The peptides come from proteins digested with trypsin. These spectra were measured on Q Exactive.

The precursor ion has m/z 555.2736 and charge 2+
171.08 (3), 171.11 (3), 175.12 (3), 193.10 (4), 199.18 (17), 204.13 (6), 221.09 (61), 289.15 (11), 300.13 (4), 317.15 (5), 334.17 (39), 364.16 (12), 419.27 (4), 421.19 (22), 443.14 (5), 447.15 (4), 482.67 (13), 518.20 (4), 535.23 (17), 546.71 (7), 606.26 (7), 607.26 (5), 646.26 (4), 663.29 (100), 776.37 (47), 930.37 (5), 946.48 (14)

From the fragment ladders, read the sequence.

In neutral form, the 2+ precursor at m/z 555.2736 has a mass of 1108.533 Da.

y series, C-terminal end first, starting from the mass of water plus a proton (19.018):
y2 204.13: +185.11 = a gap that fits G + K (order open)
y3 364.16: +160.03 = C(+57.02)
y4 421.19: +57.03 = G
y5 535.23: +114.04 = N
y6 606.26: +71.03 = A
y7 663.29: +57.03 = G
y8 776.37: +113.08 = L/I
y10 946.48: +170.11 = a gap that fits A + V, or G + L/I (order open)
Step from the last y ion to MH+: 163.06 = Y

From a start of one proton (1.007), the b ions read from the N-terminal end:
b2 221.09: +220.08 = a gap that fits G + Y (order open)
b3 334.17: +113.08 = L/I

Between the cleavages of b 221.09 and y 946.48, by the precursor mass: 57.02 = G

Result: YGLLGANGC(cam)[gap 185.11], incomplete where a mass is shown. Mass does not tell L from I, so L stands for either.

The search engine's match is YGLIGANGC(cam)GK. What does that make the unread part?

GK weighs 185.116, for the gap of 185.11.
The peptide's calculated mass is 1108.534 Da.

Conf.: very strong
Assignments: 171.11 -> GL internal, 193.10 -> a2, 204.13 -> y2, 221.09 -> b2, 300.13 -> GANG internal, 334.17 -> b3, 364.16 -> y3, 421.19 -> y4, 518.20 -> y5-NH3, 535.23 -> y5, 606.26 -> y6, 646.26 -> y7-NH3, 663.29 -> y7, 776.37 -> y8, 946.48 -> y10